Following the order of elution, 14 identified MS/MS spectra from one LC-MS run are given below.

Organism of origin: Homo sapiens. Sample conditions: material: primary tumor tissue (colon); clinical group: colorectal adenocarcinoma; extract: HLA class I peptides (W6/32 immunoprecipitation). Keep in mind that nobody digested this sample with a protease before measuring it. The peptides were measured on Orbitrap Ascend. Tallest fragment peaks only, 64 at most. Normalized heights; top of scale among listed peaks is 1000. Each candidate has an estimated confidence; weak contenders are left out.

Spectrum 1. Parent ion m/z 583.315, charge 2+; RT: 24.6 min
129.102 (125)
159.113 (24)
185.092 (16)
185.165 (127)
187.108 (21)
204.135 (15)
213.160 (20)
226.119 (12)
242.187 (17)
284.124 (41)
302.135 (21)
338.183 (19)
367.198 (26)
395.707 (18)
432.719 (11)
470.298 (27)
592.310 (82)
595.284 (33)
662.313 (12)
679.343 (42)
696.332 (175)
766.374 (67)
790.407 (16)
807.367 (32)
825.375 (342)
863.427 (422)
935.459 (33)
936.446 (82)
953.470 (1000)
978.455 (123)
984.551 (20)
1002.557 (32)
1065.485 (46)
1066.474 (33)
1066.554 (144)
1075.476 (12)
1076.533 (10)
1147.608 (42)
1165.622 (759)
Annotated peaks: 338.18 y2 +RY; 595.28 y4 +QE; 696.33 y5 +T; 825.38 y6 +E; 953.47 y7 +K; 1066.55 y8 +I; 213.16 b2 +VI; 470.30 b4 +KE; 984.55 b8; 807.37 y6-H2O; 935.46 y7-H2O; 936.45 y7-NH3; 185.17 a2; 1165.62 parent; 242.19 int(IK)
Call: VIKETQERY
Match confidence: 99%
Taxon: Homo sapiens
Apparently also in the isolation window: VSDPSSPQYGK (2+), giving 187.11 b2; 204.14 y2; 302.14 b3; 367.20 y3; 592.31 y5; 679.34 y6; 766.37 y7; 863.43 y8; 978.46 y9; 1065.49 y10

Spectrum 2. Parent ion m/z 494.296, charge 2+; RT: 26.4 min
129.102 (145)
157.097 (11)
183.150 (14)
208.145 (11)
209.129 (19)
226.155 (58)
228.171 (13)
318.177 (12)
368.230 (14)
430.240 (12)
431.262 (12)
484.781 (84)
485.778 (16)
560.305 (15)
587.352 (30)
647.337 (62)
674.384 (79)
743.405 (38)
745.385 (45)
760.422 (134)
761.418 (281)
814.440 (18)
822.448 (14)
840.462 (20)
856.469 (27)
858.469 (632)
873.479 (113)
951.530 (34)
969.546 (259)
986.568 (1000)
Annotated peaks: 318.18 y3 +NGK; 431.26 y4 +L; 560.31 y5 +E; 647.34 y6 +S; 760.42 y7 +I; 228.17 b2 +KV; 129.10 y1-H2O; 485.78 parent-NH3 2+
Call: KVISELNGK
Match confidence: 90%
Taxon: Homo sapiens
Apparently also in the isolation window: KPSSTTPRL (2+), giving 226.16 b2; 587.35 y5; 674.38 y6; 761.42 y7; 858.47 y8

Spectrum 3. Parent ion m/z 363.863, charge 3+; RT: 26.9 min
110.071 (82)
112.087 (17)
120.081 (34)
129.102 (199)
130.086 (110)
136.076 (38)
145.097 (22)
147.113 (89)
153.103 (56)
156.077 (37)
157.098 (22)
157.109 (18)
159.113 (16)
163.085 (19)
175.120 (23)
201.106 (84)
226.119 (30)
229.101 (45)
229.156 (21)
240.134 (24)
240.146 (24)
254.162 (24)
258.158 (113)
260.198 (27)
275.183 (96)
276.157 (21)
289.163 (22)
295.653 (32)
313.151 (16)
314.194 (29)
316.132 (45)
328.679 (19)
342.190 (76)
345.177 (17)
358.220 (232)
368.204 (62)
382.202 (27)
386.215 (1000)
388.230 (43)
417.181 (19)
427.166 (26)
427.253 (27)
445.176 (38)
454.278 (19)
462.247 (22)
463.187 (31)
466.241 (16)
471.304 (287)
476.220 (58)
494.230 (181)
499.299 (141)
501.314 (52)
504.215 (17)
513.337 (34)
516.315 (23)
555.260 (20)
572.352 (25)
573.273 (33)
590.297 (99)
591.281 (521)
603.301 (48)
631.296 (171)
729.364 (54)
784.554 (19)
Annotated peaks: 147.11 y1 +K; 276.16 y2 +E; 494.23 y4 +MS; 591.28 y5 +P; 258.16 b2 +RT; 386.22 b3 +Q; 499.30 b4 +I; 129.10 y1-H2O; 130.09 y1-NH3; 345.18 y3-H2O; 476.22 y4-H2O; 573.27 y5-H2O; 240.15 b2-H2O; 368.20 b3-H2O; 358.22 a3; 471.30 a4; 201.11 int(PM-CO); 229.10 int(PM); 316.13 int(PMS); 445.18 int(PMSE); 112.09 imm(R-NH3)
Call: RTQIPMSEK
Match confidence: 99%
Taxon: Homo sapiens

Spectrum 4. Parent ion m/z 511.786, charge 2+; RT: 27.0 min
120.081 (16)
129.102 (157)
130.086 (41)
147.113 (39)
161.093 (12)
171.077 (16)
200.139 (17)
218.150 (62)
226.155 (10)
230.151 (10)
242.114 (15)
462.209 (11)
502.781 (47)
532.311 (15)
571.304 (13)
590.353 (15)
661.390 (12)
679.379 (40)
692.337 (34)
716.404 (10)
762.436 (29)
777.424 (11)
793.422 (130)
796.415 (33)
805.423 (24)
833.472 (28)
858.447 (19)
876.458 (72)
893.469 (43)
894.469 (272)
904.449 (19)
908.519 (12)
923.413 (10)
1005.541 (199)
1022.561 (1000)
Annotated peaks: 147.11 y1 +K; 218.15 y2 +A; 532.31 y5 +NSI; 679.38 y6 +F; 793.42 y7 +N; 894.47 y8 +T; 230.15 b2 +KT; 692.34 b6; 805.42 b7 +I; 876.46 b8 +A; 129.10 y1-H2O; 130.09 y1-NH3; 200.14 y2-H2O; 858.45 b8-H2O; 777.42 a7; 502.78 parent-H2O 2+; 1022.56 parent; 120.08 imm(F)
Call: KTNFNSIAK
Match confidence: 99%
Taxon: Homo sapiens

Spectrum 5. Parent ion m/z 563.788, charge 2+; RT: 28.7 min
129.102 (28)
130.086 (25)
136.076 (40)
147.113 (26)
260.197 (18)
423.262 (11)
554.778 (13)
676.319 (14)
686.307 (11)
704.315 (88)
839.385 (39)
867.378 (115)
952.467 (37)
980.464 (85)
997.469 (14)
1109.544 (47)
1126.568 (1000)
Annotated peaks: 147.11 y1 +K; 260.20 y2 +L; 423.26 y3 +Y; 704.32 b6; 867.38 b7 +Y; 980.46 b8 +L; 129.10 y1-H2O; 130.09 y1-NH3; 686.31 b6-H2O; 676.32 a6; 839.39 a7; 952.47 a8; 554.78 parent-H2O 2+; 1126.57 parent; 136.08 imm(Y)
Call: RSMNSQYLK
Match confidence: 90%
Taxon: Homo sapiens

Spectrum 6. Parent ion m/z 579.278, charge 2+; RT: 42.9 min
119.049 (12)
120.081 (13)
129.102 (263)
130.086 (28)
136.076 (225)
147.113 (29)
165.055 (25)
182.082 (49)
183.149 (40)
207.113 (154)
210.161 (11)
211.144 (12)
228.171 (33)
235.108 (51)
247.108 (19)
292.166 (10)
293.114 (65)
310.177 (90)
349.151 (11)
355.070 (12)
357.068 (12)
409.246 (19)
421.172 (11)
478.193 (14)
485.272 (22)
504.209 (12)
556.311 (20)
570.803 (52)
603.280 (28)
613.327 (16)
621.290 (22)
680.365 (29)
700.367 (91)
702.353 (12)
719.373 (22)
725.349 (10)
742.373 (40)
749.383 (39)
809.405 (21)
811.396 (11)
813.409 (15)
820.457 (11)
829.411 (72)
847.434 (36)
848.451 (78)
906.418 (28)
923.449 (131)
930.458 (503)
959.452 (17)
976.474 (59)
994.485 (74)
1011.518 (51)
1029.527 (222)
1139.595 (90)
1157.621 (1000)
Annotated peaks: 182.08 y1 +Y; 680.37 y5; 809.41 y6 +E; 923.45 y7 +N; 994.49 y8 +A; 235.11 b2 +YA; 349.15 b3 +N; 478.19 b4 +E; 719.37 b6 +KL; 847.43 b7 +Q; 976.47 b8 +E; 293.11 y2-H2O; 421.17 y3-H2O; 906.42 y7-NH3; 702.35 b6-NH3; 959.45 b8-NH3; 207.11 a2; 485.27 int(NEKL); 136.08 imm(Y)
Call: YANEKLQEY
Match confidence: 99%
Taxon: Homo sapiens
Apparently also in the isolation window: KVTEGSFVYK (2+), giving 147.11 y1; 228.17 b2; 310.18 y2; 409.25 y3; 556.31 y4; 700.37 y6; 749.38 b7; 829.41 y7; 848.45 b8; 930.46 y8; 1011.52 b9; 1029.53 y9

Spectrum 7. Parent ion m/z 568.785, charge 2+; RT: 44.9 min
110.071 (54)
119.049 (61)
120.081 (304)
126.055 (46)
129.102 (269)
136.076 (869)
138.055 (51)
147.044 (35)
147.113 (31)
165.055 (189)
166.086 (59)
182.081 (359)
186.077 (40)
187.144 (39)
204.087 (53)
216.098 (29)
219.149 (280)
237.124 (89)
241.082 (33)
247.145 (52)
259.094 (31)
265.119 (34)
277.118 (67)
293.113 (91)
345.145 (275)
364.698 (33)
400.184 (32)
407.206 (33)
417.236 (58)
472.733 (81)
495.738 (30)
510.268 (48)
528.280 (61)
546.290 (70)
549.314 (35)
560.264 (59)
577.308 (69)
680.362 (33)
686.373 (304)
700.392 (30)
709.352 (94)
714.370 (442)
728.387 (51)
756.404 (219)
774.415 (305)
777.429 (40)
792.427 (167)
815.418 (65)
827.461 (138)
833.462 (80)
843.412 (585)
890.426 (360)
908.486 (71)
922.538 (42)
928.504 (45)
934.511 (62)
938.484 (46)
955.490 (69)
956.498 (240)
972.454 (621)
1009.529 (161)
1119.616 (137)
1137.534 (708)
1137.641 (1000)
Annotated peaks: 182.08 y1 +Y; 345.15 y2 +Y; 890.43 y7; 247.15 b2 +FV; 792.43 b7; 955.49 b8 +Y; 774.42 b7-H2O; 219.15 a2; 120.08 imm(F); 136.08 imm(Y)
Call: FVKSQTTYY
Match confidence: 90%
Taxon: Homo sapiens

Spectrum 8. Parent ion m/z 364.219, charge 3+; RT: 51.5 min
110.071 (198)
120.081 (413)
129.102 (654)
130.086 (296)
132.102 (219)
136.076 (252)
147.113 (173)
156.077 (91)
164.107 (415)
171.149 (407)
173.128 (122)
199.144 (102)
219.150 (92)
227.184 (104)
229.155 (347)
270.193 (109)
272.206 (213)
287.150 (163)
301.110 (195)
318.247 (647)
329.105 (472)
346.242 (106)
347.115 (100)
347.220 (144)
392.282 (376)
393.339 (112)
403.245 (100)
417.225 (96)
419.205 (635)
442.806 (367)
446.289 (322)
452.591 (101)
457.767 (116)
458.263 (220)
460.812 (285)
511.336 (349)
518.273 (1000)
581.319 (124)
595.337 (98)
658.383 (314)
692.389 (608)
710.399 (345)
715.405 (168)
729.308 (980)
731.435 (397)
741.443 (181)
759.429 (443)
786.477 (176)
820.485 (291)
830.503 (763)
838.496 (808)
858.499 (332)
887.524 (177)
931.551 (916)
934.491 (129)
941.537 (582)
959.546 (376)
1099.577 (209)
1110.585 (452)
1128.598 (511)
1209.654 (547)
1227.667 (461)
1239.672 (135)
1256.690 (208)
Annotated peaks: 132.10 y1 +L; 270.19 b2 +RI; 658.38 b5 +MTR; 759.43 b6 +T; 858.50 b7 +V; 959.55 b8 +T; 941.54 b8-H2O; 731.44 a6; 830.50 a7; 931.55 a8
Call: RIMTRTVTL
Match confidence: 90%
Taxon: Homo sapiens

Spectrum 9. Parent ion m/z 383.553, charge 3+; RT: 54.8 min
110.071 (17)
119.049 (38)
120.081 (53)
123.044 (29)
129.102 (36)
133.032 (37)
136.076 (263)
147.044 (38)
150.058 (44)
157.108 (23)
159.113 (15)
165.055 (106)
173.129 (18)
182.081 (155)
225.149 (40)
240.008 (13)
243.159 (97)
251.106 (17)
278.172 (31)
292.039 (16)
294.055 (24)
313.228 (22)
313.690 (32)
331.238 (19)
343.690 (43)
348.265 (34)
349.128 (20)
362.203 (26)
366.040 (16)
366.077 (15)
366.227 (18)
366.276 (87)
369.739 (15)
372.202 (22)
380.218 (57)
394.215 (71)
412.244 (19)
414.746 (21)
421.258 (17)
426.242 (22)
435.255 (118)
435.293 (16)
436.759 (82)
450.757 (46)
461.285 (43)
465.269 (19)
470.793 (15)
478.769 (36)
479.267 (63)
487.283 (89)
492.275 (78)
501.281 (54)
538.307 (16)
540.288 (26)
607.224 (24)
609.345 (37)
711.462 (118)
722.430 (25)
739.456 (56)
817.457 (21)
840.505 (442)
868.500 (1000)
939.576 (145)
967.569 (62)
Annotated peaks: 182.08 y1 +Y; 278.17 b4 2+; 313.69 b5 2+ +A; 739.46 b6 +L; 868.50 b7 +E; 967.57 b8 +V; 538.31 b4-NH3; 609.35 b5-NH3; 722.43 b6-NH3; 426.24 b7-NH3 2+; 711.46 a6; 840.51 a7; 939.58 a8; 136.08 imm(Y)
Call: RIREALEVY
Match confidence: 99%
Taxon: Homo sapiens

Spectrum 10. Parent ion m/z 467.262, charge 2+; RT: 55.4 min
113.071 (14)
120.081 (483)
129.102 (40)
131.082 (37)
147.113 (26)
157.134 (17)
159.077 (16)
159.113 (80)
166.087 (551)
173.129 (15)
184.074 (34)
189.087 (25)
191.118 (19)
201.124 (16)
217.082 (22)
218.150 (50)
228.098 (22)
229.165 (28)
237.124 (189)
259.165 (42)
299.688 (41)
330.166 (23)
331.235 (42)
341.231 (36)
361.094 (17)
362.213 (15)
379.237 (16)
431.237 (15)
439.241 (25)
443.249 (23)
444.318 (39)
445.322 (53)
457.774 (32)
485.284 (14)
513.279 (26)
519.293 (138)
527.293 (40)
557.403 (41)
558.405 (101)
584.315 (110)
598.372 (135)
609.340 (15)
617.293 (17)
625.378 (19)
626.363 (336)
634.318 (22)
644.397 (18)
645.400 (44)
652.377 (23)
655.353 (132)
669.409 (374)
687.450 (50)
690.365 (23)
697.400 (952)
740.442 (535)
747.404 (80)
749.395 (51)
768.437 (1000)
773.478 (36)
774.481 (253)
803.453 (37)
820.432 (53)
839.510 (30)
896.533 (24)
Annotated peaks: 166.09 y1 +F; 237.12 y2 +A; 749.40 y7; 820.43 y8 +A; 341.23 b3 +LAR; 527.29 b5 +EG; 626.36 b6 +V; 697.40 b7 +A; 768.44 b8 +A; 609.34 b6-NH3; 157.13 a2; 598.37 a6; 669.41 a7; 740.44 a8; 120.08 imm(F)
Call: LAREGVAAF
Match confidence: 99%
Taxon: Homo sapiens

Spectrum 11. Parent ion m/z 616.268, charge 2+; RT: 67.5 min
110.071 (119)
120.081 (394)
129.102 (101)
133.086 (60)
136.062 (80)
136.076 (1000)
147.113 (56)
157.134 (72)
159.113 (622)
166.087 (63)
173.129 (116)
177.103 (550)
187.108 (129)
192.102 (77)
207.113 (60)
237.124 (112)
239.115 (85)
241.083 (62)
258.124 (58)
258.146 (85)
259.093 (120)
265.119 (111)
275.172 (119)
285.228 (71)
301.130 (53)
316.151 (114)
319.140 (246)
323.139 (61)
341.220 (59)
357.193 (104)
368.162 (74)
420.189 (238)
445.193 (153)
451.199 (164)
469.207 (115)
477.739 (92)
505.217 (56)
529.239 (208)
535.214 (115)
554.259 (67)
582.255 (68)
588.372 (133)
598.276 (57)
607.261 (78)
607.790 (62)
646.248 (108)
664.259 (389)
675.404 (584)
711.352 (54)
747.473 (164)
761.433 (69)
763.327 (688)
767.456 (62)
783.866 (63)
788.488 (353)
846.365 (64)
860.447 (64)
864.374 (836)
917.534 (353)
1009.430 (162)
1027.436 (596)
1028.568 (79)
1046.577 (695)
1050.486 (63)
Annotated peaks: 319.14 y2 +HY; 420.19 y3 +T; 535.21 y4 +D; 664.26 y5 +E; 763.33 y6 +V; 864.37 y7 +T; 1027.44 y8 +Y; 368.16 b3 +GFY; 469.21 b4 +T; 301.13 y2-H2O; 646.25 y5-H2O; 846.37 y7-H2O; 1009.43 y8-H2O; 505.22 y8-H2O 2+; 451.20 b4-H2O; 177.10 a2; 607.26 parent-H2O 2+; 237.12 int(YT-CO); 239.12 int(TH); 265.12 int(YT); 110.07 imm(H); 120.08 imm(F); 136.08 imm(Y)
Call: GFYTVEDTHY
Match confidence: 99%
Taxon: Homo sapiens
Apparently also in the isolation window: SVEEISTLVQK (2+), giving 147.11 y1; 187.11 b2; 275.17 y2; 316.15 b3; 445.19 b4; 588.37 y5; 675.40 y6; 788.49 y7; 917.53 y8; 1046.58 y9

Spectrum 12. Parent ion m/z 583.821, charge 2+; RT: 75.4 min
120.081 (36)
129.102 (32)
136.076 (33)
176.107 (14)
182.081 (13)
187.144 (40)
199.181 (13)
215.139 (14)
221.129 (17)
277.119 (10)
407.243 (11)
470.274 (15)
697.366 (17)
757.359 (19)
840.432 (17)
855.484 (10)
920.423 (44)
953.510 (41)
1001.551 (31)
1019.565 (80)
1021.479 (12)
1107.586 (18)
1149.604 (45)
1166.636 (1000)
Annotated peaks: 697.37 y5; 470.27 b4; 1001.55 b8; 277.12 y2-H2O; 855.48 b7-NH3; 1166.64 parent; 120.08 imm(F)
Call: RVVDRFVEF
Match confidence: 90%
Taxon: Homo sapiens

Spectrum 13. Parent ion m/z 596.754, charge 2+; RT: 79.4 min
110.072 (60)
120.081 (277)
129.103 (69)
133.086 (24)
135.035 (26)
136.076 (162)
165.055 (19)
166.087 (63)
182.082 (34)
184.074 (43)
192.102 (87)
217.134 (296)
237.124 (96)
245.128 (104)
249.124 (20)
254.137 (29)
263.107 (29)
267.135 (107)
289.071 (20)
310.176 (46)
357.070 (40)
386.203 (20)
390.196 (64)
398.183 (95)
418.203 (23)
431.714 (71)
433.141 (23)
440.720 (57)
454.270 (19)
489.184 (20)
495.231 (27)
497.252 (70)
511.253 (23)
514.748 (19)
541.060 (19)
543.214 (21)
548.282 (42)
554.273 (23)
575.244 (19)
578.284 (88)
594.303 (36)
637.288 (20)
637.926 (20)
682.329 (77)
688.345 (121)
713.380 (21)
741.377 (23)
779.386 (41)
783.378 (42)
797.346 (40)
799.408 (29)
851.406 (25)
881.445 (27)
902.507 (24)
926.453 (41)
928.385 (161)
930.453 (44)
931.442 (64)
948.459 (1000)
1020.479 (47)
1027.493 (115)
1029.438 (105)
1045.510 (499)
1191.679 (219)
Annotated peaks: 182.08 y1 +Y; 310.18 y2 +K; 797.35 y6; 928.39 y7 +M; 1029.44 y8 +T; 237.12 a2; 136.08 imm(Y)
Call: YTMDDAWKY
Match confidence: 90%
Taxon: Homo sapiens
Apparently also in the isolation window: FPPYHVGQTF (2+), giving 166.09 y1; 245.13 b2; 267.14 y2; 688.35 y6; 741.38 b6; 851.41 y7; 926.45 b8; 948.46 y8; 1045.51 y9

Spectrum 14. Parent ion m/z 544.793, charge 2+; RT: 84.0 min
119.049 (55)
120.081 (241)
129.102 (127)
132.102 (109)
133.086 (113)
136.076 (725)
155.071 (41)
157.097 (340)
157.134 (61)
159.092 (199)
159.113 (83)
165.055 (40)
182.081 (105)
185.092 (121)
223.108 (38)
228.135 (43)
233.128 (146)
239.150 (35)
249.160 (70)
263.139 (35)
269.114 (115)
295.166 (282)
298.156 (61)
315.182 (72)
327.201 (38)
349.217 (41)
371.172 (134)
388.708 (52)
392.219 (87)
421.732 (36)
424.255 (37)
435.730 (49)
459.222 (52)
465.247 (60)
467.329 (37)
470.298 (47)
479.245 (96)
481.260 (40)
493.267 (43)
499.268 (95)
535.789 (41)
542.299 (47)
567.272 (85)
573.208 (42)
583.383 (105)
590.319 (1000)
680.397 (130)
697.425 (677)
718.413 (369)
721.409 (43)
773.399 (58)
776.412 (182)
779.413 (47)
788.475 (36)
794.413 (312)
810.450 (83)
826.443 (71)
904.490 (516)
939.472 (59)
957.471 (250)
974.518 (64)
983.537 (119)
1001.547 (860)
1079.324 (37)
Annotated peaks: 132.10 y1 +L; 295.17 y2 +Y; 493.27 y4 +PT; 590.32 y5 +P; 718.41 y6 +K; 904.49 y7 +W; 1001.55 y8 +P; 185.09 b2 +SP; 371.17 b3 +W; 499.27 b4 +K; 794.41 b7 +PPT; 479.25 b8 2+ +Y; 983.54 y8-H2O; 481.26 b4-H2O; 776.41 b7-H2O; 388.71 b7-H2O 2+; 939.47 b8-H2O; 157.10 a2; 535.79 parent-H2O 2+; 315.18 int(WK); 424.26 int(KPPT); 459.22 int(PPTY); 136.08 imm(Y); 159.09 imm(W)
Call: SPWKPPTYL
Match confidence: 99%
Taxon: Homo sapiens
Apparently also in the isolation window: KVIEINPYL (2+), giving 392.22 y3; 470.30 b4; 583.38 b5; 697.43 b6